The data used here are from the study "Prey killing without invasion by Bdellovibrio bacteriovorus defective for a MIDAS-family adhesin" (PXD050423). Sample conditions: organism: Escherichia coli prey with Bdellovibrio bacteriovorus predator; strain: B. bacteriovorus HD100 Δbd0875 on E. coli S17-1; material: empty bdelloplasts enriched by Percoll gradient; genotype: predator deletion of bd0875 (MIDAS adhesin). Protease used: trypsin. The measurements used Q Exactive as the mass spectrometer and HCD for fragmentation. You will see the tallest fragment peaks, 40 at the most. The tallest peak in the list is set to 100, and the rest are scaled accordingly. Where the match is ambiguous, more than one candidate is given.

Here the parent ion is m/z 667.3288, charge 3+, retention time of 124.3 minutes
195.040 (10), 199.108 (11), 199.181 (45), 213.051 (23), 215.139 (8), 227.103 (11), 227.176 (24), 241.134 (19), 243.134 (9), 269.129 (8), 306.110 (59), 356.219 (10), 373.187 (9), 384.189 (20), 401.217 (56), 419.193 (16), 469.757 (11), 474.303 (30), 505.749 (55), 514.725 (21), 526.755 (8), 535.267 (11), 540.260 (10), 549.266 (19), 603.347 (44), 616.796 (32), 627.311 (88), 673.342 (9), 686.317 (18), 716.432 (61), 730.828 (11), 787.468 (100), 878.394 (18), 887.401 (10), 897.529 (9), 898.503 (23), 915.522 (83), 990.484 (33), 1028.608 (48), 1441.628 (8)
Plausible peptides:
1. ILELAGFLDSYIPEPER with a calcium ion in place of two protons (+37.947 Da); the site is not settled, tentative
Neutral mass: 1998.965 Da
Explained peaks:
mz,ion
199.181,a2
227.176,b2
356.219,b3
384.189,y3-NH3
401.217,y3
627.311,y5
730.828,y12 2+
878.394,y15-H2O 2+
887.401,y15 2+
990.484,y8